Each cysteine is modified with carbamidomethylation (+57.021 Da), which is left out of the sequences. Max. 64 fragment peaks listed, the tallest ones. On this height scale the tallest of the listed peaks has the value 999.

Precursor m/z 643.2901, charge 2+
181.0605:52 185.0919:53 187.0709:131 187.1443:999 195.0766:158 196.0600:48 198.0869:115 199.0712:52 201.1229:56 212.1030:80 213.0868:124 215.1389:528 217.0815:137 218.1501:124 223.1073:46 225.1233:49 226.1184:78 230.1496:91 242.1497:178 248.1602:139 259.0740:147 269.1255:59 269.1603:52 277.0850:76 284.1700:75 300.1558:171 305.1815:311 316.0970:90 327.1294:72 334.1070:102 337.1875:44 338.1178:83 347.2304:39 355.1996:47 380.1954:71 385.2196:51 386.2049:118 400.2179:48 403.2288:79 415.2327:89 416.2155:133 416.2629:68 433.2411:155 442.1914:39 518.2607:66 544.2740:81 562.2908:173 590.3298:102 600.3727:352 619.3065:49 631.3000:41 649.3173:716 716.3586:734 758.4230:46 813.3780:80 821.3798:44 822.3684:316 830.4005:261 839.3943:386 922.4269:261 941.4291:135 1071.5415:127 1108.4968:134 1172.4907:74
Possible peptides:
#1 LGEM[+15.9949]W[+3.9949]SEQSAK, probability 90%
Molecular formula: C53H84N14O21S | Precursor error: +0.0 ppm | Intensity explained: 34% | Cleavages seen: 7 of 10 | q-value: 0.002 | Protein: High mobility group protein B2 (HMGB2, P26583) | Order not shown by the fragments: G2-E3, S6-E7, A10-K11
Fragment assignments:
  201.1229 y_2-NH3+
  218.1501 y_2+
  300.1558 b_3+
  305.1815 y_3+
  316.0970 int(GEM[+15.9949]-H2O)
  334.1070 int(GEM[+15.9949])
  415.2327 y_4-H2O+
  416.2155 y_4-NH3+
  433.2411 y_4+
  544.2740 y_5-H2O+
  631.3000 y_6-H2O+
  649.3173 y_6+
  821.3798 y_7-H2O+
  822.3684 y_7-NH3+
  839.3943 y_7+
  922.4269 y_8-CH4SO+
  1108.4968 y_10-CH4SO+
  1172.4907 y_10+

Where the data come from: organism=Homo sapiens. Recorded for this sample: strain: SupT1; material: Flag immunoprecipitate from cell lysate. Digested with trypsin. Instrument used: Q Exactive. Note that fragments of known charge are reported as if singly charged.